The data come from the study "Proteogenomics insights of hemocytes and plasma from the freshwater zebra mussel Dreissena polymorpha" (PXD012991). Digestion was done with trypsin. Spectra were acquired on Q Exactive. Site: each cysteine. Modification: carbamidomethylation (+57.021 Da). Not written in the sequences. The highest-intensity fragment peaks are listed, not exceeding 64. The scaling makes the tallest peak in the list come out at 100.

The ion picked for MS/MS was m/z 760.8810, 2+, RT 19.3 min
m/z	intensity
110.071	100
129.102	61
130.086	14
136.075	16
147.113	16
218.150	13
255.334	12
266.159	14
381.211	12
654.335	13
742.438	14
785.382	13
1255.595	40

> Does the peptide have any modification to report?
No modification to report.

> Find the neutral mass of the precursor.
1519.747 Da, which is the difference m/z − 1.00728 multiplied by 2.

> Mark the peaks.
147.11 = y1+ +K | 218.15 = y2+ +A | 381.21 = y3+ +Y | 654.34 = y6+ +TTA | 785.38 = y7+ +M | 1255.60 = y11+ | 266.16 = b2+ +HK | 129.10 = y1-H2O+ | 130.09 = y1-NH3+ | 110.07 = immonium H | 136.08 = immonium Y

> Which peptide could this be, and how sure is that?
* HKENVQMTTAYAK [0.99]

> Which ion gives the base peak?
The peak at m/z 110.071 belongs to immonium H, i.e. the immonium ion of histidine.

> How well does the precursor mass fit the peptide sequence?
We calculate m/z 760.8799, so the error is +1.4 ppm.

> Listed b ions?
b2.

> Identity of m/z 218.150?
m/z 218.150 = y2+; the last 2 residues (AK), charge 1+.